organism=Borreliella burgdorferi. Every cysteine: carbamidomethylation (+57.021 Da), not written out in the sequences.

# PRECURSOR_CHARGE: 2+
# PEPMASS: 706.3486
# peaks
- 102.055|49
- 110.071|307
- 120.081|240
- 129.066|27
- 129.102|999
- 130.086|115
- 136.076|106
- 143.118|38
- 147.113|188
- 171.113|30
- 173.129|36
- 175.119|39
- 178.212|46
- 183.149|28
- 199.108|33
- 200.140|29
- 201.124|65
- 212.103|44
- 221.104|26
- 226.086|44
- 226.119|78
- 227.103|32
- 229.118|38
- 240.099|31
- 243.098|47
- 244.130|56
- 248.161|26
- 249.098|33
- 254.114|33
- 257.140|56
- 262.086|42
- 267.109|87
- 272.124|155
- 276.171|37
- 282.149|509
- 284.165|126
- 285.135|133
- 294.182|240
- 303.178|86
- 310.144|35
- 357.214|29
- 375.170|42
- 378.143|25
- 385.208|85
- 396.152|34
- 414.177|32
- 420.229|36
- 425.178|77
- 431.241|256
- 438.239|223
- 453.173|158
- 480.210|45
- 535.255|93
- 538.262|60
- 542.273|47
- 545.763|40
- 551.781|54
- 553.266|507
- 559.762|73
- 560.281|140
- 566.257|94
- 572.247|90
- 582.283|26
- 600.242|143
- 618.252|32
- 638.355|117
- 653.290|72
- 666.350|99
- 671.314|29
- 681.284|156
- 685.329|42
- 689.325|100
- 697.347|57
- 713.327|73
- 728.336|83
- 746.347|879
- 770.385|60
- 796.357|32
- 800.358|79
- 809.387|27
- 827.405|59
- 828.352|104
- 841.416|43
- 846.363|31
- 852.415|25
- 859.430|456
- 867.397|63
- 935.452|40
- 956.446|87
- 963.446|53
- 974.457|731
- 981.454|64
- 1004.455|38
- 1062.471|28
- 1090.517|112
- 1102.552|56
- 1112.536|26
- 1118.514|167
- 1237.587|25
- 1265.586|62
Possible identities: {"[+42.0106]-IAFADWIN[+0.9840]SGFK": "99%"}
Chemical formula: C68H94N14O19
Monoisotopic mass: 1410.6820 Da
Mass error: +0.5 ppm
Share of listed intensity explained: 53%
Observed mass: 1410.683 Da
Stretches of unproven order: I1-D5, S9-G10
Assigned peaks: immonium F = 120.081; y1-H2O = 129.102; y1-NH3 = 130.086; y1 = 147.113; int IN[+0.9840]-CO = 201.124; int IN[+0.9840] = 229.118; y2-H2O = 276.171; y2 = 294.182; y4-H2O = 420.229; y4 = 438.239; y5-H2O = 535.255; b5-H2O = 542.273; y5 = 553.266; b5 = 560.281; y6 = 666.350; precursor-H2O 2+ = 697.347; b6-H2O = 728.336; b6 = 746.347; b7-H2O = 841.416; y7 = 852.415; b7 = 859.430; b8-H2O = 956.446; b8 = 974.457; a10 = 1090.517; b10 = 1118.514; a11 = 1237.587; b11 = 1265.586